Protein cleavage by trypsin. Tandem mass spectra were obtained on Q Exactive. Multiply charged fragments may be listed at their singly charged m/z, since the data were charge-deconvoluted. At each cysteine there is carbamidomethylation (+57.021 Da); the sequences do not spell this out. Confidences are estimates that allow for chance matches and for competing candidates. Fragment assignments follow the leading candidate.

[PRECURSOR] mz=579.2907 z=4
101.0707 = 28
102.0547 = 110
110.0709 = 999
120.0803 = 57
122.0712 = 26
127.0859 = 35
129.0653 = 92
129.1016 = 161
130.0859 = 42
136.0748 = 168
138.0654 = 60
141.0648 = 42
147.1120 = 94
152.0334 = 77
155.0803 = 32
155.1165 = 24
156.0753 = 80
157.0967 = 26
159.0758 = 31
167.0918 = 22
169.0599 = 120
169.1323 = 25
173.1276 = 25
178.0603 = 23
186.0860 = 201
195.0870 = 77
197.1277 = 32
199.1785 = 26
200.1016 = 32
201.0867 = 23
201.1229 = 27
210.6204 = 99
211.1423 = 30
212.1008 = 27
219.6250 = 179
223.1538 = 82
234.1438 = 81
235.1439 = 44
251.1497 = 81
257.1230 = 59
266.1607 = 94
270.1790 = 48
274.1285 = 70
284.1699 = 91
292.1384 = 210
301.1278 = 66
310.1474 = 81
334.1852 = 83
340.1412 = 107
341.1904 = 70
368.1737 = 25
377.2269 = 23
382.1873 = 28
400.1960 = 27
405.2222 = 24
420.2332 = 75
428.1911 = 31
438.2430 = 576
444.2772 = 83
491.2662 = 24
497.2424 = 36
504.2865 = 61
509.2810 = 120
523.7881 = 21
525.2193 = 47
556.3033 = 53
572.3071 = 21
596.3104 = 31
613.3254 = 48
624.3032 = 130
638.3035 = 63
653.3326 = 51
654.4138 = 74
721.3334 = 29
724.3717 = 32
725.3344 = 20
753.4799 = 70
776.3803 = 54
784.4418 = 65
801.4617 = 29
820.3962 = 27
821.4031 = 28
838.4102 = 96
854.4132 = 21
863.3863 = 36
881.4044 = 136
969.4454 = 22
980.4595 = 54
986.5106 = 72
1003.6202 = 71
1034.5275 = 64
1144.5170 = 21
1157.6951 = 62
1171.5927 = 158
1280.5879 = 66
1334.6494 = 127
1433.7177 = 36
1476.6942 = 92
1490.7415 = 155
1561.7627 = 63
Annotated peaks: [(147.1120, "y1 +K"), (284.1699, "y2 +H"), (341.1904, "y3 +G"), (438.2430, "y4 +P"), (219.6250, "y4(2+)"), (509.2810, "y5 +A"), (624.3032, "y6 +D"), (881.4044, "y9 +GAE"), (980.4595, "y10 +V"), (1280.5879, "y12 +HY"), (1476.6942, "y14 +PV"), (186.0860, "b2 +GQ"), (257.1230, "b3 +A"), (525.2193, "b5 +MH"), (638.3035, "b6 +I"), (838.4102, "b8 +TV"), (1034.5275, "b10 +PV"), (1171.5927, "b11 +H"), (1334.6494, "b12 +Y"), (1433.7177, "b13 +V"), (1490.7415, "b14 +G"), (1561.7627, "b15 +A"), (129.1016, "y1-18"), (130.0859, "y1-17"), (266.1607, "y2-18"), (420.2332, "y4-18"), (368.1737, "y7-18(2+)"), (863.3863, "y9-18"), (169.0599, "b2-17"), (721.3334, "b7-18"), (820.3962, "b8-18"), (821.4031, "b8-17"), (127.0859, "internal PG-28"), (129.0653, "internal GA"), (155.0803, "internal PG"), (157.0967, "internal VG"), (167.0918, "internal GH-28"), (169.1323, "internal VP-28"), (173.1276, "internal TV-28"), (195.0870, "internal GH"), (197.1277, "internal VP"), (200.1016, "internal QA"), (201.0867, "internal AE"), (201.1229, "internal TV"), (223.1538, "internal HI-28"), (251.1497, "internal HI"), (292.1384, "internal PGH"), (301.1278, "internal HY"), (334.1852, "internal PVH"), (340.1412, "internal AMH"), (382.1873, "internal MHI"), (400.1960, "internal VHY"), (596.3104, "internal PVHYV"), (653.3326, "internal PVHYVG"), (101.0707, "immonium Q"), (102.0547, "immonium E"), (110.0709, "immonium H"), (136.0748, "immonium Y")]
Putative peptide: GQAMHITVPVHYVGAEDAPGHK
Confidence: 0.99
Calculated monoisotopic mass: 2313.1324 Da; Intensity explained: 75%; Bonds covered: 17 of 21; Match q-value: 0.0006; Residues whose order the peaks leave open: G1-Q2, M4-H5, T7-V8, P9-V10